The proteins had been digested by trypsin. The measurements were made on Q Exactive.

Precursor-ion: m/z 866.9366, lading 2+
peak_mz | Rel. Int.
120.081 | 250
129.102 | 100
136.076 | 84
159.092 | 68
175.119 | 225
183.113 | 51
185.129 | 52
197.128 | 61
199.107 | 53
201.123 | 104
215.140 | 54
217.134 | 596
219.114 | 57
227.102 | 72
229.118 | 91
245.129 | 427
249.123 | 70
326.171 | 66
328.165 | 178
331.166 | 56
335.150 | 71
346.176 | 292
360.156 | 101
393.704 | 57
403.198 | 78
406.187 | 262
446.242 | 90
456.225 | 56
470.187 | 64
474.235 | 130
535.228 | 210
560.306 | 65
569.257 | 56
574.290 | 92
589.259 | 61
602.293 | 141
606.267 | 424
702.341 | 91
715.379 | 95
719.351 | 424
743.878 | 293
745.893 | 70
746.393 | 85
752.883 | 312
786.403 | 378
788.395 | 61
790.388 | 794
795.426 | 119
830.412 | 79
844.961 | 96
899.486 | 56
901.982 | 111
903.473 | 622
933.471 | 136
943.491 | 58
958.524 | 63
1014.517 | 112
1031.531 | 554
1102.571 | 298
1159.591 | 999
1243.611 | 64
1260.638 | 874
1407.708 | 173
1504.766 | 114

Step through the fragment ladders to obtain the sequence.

Precursor (2+) at m/z 866.9366: neutral mass 1731.859 Da.

y-ion ladder, read starting at the C-terminus, from H2O plus a proton (19.018):
y1 175.119: +156.101 = R
y2 335.150: +160.031 = C(+57.02)
y3 406.187: +71.037 = A
y4 535.228: +129.041 = E
y5 606.267: +71.039 = A
y6 719.351: +113.084 = L/I
y7 790.388: +71.037 = A
y8 903.473: +113.085 = L/I
y9 1031.531: +128.058 = Q
y10 1102.571: +71.040 = A
y11 1159.591: +57.020 = G
y12 1260.638: +101.047 = T
y13 1407.708: +147.070 = F
y14 1504.766: +97.058 = P
MH+ exceeds the last y ion by 228.10, corresponding to a gap that may be D + L/I, or E + V, or M + P, or N + N (this step gives no order)

b-ion ladder, read starting at the N-terminus, from a single proton (1.007):
b2 229.118: +228.111 = a gap that may be D + L/I, or E + V, or M + P (this step gives no order)
b3 326.171: +97.053 = P
b5 574.290: +248.119 = a gap that may be F + T (this step gives no order)
b(n) 702.341: +128.051 = a gap that may be Q, or A + G (this step gives no order)
b(n) 830.412: +128.071 = Q
b(n) 943.491: +113.079 = L/I
b(n) 1014.517: +71.026 = A

Result: {228.111}PFTGAQLALAEAC[Carbamidomethyl]R, incomplete where a mass is shown. L stands for leucine or isoleucine, which have the same mass.

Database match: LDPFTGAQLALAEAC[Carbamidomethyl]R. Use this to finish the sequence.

The gap of 228.111 is LD, calculated 228.111.
Whole peptide: calculated 1731.861 Da, measured 1731.859.

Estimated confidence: 99%
What each peak is: imm F = 120.081 | y1 = 175.119 | int LA = 185.129 | a2 = 201.123 | int PF-CO = 217.134 | b2 = 229.118 | int PF = 245.129 | int FT = 249.123 | b3 = 326.171 | int PFT-H2O = 328.165 | y2 = 335.150 | int PFT = 346.176 | int DPF = 360.156 | int PFTG = 403.198 | y3 = 406.187 | int PFTGA = 474.235 | y4 = 535.228 | b5 = 574.290 | int PFTGAQ = 602.293 | y5 = 606.267 | b7 = 702.341 | y6 = 719.351 | y14-H2O++ = 743.878 | y14++ = 752.883 | y7 = 790.388 | b8 = 830.412 | y8 = 903.473 | b9 = 943.491 | b10 = 1014.517 | y9 = 1031.531 | y10 = 1102.571 | y11 = 1159.591 | y12-NH3 = 1243.611 | y12 = 1260.638 | y13 = 1407.708 | y14 = 1504.766